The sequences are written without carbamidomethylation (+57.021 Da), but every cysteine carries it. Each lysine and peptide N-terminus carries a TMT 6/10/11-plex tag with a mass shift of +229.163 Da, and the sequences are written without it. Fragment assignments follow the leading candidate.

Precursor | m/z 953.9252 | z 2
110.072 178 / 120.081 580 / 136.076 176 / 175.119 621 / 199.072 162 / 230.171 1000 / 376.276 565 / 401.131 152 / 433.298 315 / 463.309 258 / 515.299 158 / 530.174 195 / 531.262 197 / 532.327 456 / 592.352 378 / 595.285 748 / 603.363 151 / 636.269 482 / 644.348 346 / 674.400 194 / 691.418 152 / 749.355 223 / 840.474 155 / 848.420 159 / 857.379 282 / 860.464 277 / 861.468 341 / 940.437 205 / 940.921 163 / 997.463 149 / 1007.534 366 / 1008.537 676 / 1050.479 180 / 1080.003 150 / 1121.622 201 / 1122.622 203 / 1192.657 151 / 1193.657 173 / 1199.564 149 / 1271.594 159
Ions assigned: y1 (175.119) | y5 (595.285) | y7 (857.379) | y11 (1271.594) | b3 (636.269) | b4 (749.355) | b5 (848.420) | b7 (1050.479) | imm. F (120.081) | tag ion (230.171)
Top candidate: MCDLVSDFDGFSER, 90%
PTMs: only the fixed ones | Monoisotopic mass: 1905.8440 Da | Precursor error: -4.3 ppm | Intensity explained: 37% | Organism: Homo sapiens | Neutral mass: 1905.836 Da | Stretches of unproven order: M1-D3, S6-D7, F8-D9, G10-E13

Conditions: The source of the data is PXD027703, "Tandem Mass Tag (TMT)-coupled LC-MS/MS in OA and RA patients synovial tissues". Sample: Homo sapiens. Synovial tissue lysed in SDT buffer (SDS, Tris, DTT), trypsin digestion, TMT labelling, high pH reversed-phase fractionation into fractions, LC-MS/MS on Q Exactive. The sample: run type: fraction series; material: synovial tissue; mixed groups: rheumatoid arthritis pools and osteoarthritis pools; extract: high pH reversed-phase peptide fraction. Peptides were generated by digestion with trypsin. The spectra come from Q Exactive, and fragmentation was by HCD.